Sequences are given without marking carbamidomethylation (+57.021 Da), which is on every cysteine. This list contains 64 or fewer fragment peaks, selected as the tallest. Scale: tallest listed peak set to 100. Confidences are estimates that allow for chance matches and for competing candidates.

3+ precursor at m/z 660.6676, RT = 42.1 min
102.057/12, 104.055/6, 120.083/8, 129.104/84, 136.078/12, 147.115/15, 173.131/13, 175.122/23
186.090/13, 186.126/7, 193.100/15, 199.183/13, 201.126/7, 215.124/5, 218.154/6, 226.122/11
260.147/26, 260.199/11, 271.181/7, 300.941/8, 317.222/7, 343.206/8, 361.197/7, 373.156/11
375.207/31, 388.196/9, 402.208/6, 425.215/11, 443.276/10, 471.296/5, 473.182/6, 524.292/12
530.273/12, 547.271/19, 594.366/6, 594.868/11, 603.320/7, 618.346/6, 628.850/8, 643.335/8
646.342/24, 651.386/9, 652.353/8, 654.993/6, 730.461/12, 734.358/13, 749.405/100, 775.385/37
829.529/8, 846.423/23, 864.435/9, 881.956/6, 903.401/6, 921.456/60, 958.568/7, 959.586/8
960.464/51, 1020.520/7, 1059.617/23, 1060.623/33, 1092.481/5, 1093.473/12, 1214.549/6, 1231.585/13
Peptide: REFNVEANVGDPQVSYR
Conf.: very strong, 99%
PTMs: none | Formula: C85H130N26O29 | Monoisotopic mass: 1978.9497 Da | Precursor mass error: +15.8 ppm | Cleavages seen: 11 of 16 | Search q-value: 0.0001 | Protein: Elongation factor G (fusA, A0A1D2JVD7) | Position in protein: 465-481 | Protein's organism: Brochothrix thermosphacta | Measured neutral mass: 1978.981 Da
Peak labels: 102.057 imm. E, 120.083 imm. F, 136.078 imm. Y, 175.122 y1, 186.090 int(AN), 226.122 int(PQ), 375.207 y6(2+), 388.196 b6(2+), 524.292 y4, 530.273 b9(2+), 547.271 b4, 618.346 a5, 646.342 b5, 652.353 y5, 654.993 precursor-NH3(3+), 749.405 y6, 775.385 b6, 846.423 b7, 864.435 y7, 921.456 y8, 960.464 b8, 1020.520 y9, 1231.585 b11
Another precursor seems to contribute: MKTEVSQLAALK (2+, m/z 659.88): 147.115 y1, 260.147 b2, 260.199 y2, 361.197 b3, 730.461 y7, 829.529 y8, 958.568 y9, 1059.617 y10

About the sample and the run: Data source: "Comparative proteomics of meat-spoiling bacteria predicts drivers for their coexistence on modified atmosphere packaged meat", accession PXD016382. Conditions of this sample: material: bacterial cells; medium: meat simulation medium; time: exponential growth phase. Digestion of the proteins employed trypsin. Fragment spectra were generated by HCD and measured on Q Exactive HF-X.